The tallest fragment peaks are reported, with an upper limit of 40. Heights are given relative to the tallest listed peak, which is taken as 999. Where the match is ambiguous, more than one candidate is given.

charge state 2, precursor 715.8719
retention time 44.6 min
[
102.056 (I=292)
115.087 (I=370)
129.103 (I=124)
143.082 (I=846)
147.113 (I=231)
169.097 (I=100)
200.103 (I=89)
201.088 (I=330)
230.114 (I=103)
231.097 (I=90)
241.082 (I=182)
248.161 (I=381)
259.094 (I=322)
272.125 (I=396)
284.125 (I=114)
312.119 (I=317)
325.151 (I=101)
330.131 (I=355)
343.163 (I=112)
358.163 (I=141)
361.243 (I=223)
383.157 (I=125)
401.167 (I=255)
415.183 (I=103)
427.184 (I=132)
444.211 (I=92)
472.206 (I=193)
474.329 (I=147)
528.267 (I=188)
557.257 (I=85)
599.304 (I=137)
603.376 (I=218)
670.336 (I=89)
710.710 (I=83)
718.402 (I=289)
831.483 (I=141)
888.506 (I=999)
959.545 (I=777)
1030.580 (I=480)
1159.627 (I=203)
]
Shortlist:
- AAEEAAGLDELITK - secure
Molecular formula: C61H103N15O24 | Precursor error: -0.6 ppm | Share of listed intensity explained: 88% | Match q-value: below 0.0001 | Source protein: FK506-binding protein 4 (FPR4, Q4INZ9) | Organism: Gibberella zeae | Neutral mass: 1429.729 Da | Stretches of unproven order: none
Interpreted peaks: 102.056: E immonium, 115.087: a2, 129.103: y1-H2O, 143.082: b2, 147.113: y1, 200.103: int(AAG), 201.088: int(AE), 231.097: int(EE-CO), 241.082: int(EE-H2O), 248.161: y2, 259.094: int(EE), 272.125: b3, 312.119: int(AEE-H2O), 330.131: int(AEE), 358.163: int(LDE), 361.243: y3, 383.157: b4-H2O, 401.167: b4, 415.183: int(GLDE), 444.211: a5, 472.206: b5, 474.329: y4, 603.376: y5, 718.402: y6, 831.483: y7, 888.506: y8, 959.545: y9, 1030.580: y10, 1159.627: y11

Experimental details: Origin (species): Fusarium graminearum. Recorded for this sample: extract: stress granule-enriched fraction. The enzyme used for digestion was trypsin. Measurements were performed with Q Exactive as the instrument.